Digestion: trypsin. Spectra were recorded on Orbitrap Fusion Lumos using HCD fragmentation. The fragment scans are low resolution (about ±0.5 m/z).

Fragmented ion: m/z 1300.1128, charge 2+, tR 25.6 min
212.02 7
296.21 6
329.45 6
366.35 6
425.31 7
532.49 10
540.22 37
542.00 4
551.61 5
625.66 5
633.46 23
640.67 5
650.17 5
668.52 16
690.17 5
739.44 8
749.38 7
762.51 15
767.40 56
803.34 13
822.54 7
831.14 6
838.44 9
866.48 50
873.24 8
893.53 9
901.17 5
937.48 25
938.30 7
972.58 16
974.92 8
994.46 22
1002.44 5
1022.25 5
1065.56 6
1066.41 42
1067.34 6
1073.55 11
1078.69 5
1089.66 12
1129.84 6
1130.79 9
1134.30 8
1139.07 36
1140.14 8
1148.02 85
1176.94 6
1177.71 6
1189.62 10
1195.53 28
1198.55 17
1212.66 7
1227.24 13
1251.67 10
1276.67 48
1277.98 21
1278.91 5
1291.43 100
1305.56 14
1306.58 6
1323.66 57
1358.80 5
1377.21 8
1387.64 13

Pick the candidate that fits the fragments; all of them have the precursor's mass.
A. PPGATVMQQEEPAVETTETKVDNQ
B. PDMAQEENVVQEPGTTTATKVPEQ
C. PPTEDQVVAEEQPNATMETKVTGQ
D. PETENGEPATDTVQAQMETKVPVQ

C

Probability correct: 99%
Identified fragments:
* 1291.43 = parent-H2O++
* 1148.02 = b21++
* 1323.66 = b12+
* 767.40 = b7+
* 866.48 = b8+
* 1276.67 = y12+
* 1066.41 = b10+
* 540.22 = b5+
* 1195.53 = b11+
* 937.48 = b9+
* 633.46 = y6+
* 994.46 = y9+
* 1198.55 = b22++
* 668.52 = b6+
* 762.51 = y7+
* 1305.56 = b12-H2O+
* 1387.64 = y13-NH3+
* 1227.24 = b23++
* 1251.67 = y23++
* 532.49 = y5+
* 838.44 = a8+
* 893.53 = y8+
* 739.44 = a7+
* 749.38 = b7-H2O+
* 938.30 = b9+ M+1
* 425.31 = b4+
* 296.21 = b3+
* 1065.56 = y10+
* 1067.34 = b10+ M+1
* 650.17 = b6-H2O+